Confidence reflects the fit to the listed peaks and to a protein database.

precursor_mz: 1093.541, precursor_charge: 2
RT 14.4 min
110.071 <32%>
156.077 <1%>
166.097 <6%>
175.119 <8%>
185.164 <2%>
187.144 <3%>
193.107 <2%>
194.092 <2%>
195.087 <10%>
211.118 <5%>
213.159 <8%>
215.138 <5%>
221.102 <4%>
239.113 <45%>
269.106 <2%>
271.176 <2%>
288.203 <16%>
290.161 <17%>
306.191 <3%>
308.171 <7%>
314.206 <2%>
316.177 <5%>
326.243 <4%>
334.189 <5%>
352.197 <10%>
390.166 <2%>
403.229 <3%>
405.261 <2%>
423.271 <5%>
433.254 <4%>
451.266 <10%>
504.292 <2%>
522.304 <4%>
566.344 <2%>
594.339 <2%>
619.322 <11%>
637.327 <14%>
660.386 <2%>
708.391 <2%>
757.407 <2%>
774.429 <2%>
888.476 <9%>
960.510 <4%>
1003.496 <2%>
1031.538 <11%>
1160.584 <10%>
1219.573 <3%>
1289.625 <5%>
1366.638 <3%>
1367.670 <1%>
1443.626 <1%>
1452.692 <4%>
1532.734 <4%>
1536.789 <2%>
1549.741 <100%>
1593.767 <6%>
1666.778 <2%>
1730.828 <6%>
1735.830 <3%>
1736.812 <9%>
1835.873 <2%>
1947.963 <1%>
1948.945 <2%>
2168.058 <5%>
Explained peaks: {"175.119": "y1", "288.203": "y2", "660.386": "y5", "774.429": "y6", "960.510": "y7", "1031.538": "y8", "1160.584": "y9", "1289.625": "y10", "1452.692": "y11", "1549.741": "y12", "1947.963": "y16", "239.113": "b2", "352.197": "b3", "451.266": "b4", "522.304": "b5", "637.327": "b6", "271.176": "y2-NH3", "757.407": "y6-NH3", "1532.734": "y12-NH3", "221.102": "b2-H2O", "334.189": "b3-H2O", "433.254": "b4-H2O", "504.292": "b5-H2O", "619.322": "b6-H2O", "211.118": "a2", "423.271": "a4", "185.164": "internal LV-CO", "187.144": "internal TL-CO", "213.159": "internal LV", "215.138": "internal TL", "314.206": "internal TLV", "390.166": "internal PYE", "110.071": "imm. H"}
Peptide: HTLVADPYEEAWNQMLLR [very strong, 99%]
PTMs: none; Monoisotopic mass: 2185.0626 Da; Intensity explained: 73%; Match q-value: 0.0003; Neutral mass: 2185.067 Da

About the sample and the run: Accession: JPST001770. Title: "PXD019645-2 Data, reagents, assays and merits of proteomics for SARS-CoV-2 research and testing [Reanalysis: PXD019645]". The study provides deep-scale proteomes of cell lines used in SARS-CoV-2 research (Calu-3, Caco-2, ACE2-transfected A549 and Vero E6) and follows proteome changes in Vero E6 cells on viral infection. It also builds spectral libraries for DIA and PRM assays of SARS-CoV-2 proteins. Protease for the digest: trypsin. Recorded on Orbitrap Fusion Lumos.